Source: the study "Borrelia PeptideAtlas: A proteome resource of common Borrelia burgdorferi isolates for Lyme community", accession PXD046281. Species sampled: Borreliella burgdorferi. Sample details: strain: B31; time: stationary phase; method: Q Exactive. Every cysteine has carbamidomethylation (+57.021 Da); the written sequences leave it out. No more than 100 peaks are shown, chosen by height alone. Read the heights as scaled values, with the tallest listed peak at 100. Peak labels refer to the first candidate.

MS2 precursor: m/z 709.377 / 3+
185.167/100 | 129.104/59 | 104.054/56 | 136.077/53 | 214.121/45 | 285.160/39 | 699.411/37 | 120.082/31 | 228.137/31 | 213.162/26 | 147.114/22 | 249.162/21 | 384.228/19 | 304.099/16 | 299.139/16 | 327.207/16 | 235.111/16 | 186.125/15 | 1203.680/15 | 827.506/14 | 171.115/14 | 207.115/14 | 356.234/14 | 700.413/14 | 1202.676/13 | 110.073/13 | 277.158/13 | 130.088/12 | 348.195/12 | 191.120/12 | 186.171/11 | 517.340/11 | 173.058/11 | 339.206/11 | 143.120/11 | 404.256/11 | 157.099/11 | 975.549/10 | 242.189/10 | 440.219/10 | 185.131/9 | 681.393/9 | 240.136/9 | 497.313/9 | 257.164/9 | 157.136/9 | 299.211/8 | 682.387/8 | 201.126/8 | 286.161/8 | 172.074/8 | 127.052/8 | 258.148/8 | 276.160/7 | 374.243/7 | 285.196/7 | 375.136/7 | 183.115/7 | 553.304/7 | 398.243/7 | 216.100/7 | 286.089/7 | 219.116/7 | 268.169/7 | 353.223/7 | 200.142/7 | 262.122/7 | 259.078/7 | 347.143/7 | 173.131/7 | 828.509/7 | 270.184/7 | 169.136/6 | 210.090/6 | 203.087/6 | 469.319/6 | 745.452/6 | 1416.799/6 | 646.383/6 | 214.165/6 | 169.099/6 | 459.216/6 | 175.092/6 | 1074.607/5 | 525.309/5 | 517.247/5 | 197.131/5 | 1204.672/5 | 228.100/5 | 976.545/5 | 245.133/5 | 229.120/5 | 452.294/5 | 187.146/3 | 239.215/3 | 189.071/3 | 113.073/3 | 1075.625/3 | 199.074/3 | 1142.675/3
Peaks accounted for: y(1) +K 147.11 | y(3) +NL 374.24 | y(6) +PLD 699.41 | y(7) +K 827.51 | b(2) +N(deam)G 173.06 | b(3) +M 304.10 | b(4) +A 375.14 | y(1)-18 129.10 | y(1)-17 130.09 | y(2)-18 242.19 | y(3)-18 356.23 | y(6)-18 681.39 | y(6)-17 682.39 | b(3)-18 286.09 | a(4) 347.14 | internal-AYI 348.20 | internal-PLDN 440.22 | internal-PLDNL 553.30 | immonium M 104.05 | immonium F 120.08 | immonium Y 136.08 | y(6) isotope 700.41 | y(7) isotope 828.51
Matches:
1) N(deam)GMAYIAFNTTIKPLDNLK at M+1 (likely, 65%)
2) N(deam)GMAYIAFN(deam)TTIKPLDNLK (long shot, 25%)
The extra dalton could be deamidation or an isotope peak.
Neutral mass: 2125.109 Da (M+1 peak)